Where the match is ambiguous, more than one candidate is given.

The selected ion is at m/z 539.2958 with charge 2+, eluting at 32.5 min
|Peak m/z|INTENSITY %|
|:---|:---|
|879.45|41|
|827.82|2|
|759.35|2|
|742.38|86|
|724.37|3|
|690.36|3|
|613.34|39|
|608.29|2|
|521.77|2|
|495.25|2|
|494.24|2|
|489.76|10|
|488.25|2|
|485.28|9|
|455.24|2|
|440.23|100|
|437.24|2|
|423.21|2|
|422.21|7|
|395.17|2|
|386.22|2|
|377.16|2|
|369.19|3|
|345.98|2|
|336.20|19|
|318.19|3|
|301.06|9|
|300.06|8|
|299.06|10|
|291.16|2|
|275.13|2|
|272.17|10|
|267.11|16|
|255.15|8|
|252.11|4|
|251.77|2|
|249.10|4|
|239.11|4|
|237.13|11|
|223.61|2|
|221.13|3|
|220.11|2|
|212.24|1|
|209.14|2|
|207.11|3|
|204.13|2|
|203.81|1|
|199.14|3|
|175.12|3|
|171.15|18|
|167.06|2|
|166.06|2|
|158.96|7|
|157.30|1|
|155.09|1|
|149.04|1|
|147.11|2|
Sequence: VVHEQVNPR (99%)
Modifications: none
Mass error: +4.0 ppm
Explained intensity: 80%
Bond coverage: 8 of 8
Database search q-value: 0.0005
Taxon: Rattus norvegicus
Residues the ladder does not order: none
Fragment annotation:
y1+: 175.12
y2+: 272.17
y3+: 386.22
y4+: 485.28
y5+: 613.34
y6+: 742.38
y7+: 879.45
y7++: 440.23
y8++: 489.76
b2+: 199.14
b3+: 336.20
y2-NH3+: 255.15
y3-NH3+: 369.19
y6-H2O+: 724.37
b3-H2O+: 318.19
a2+: 171.15
int(VH-CO): 209.14
int(VH): 237.13
int(HE-CO): 239.11
int(HE-H2O): 249.10
int(HE): 267.11
int(HEQ-H2O): 377.16
int(HEQ): 395.17

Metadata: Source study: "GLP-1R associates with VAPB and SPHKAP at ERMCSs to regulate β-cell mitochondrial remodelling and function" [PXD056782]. Species of origin: Rattus norvegicus. Experimental condition: material: beta cell line (insulinoma cells); extract: anti-FLAG co-immunoprecipitate, on-bead tryptic digest. Digest: trypsin. These are HCD spectra acquired on Q Exactive.